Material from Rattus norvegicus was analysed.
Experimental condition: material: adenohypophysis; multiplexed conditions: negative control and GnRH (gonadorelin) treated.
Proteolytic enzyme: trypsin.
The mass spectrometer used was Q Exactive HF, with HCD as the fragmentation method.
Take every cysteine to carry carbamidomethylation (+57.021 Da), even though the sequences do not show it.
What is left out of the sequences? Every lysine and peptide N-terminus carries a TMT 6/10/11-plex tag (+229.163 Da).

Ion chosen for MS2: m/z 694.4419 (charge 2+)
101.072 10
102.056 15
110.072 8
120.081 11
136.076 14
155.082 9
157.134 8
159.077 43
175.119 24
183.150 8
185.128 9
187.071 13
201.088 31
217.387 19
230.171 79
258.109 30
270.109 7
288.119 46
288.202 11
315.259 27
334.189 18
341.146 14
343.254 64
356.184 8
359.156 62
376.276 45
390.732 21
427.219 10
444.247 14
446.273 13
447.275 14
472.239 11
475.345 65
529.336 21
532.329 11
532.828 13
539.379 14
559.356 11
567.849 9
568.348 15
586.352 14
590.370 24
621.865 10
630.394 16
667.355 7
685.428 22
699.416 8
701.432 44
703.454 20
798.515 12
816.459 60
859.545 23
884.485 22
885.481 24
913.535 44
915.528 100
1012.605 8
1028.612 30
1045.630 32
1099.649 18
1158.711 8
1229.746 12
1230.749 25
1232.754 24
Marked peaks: 376.276 is y1+ +K, 475.345 is y2+ +V, 590.370 is y3+ +D, 703.454 is y4+ +I, 859.545 is y6+ +GV, 1045.630 is y7+ +W, 343.254 is b1+ +L, 529.336 is b2+ +W, 586.352 is b3+ +G, 685.428 is b4+ +V, 798.515 is b5+ +I, 913.535 is b6+ +D, 1012.605 is b7+ +V, 1028.612 is y7-NH3+, 568.348 is b3-H2O+, 315.259 is a1+, 230.171 is tag ion
Best match: LWGVIDVK [very strong]
Mods: only the fixed ones
Intensity explained: 37%
Bond coverage: 7 of 7
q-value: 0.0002
Protein's organism: Rattus norvegicus
Precursor neutral mass: 1386.869 Da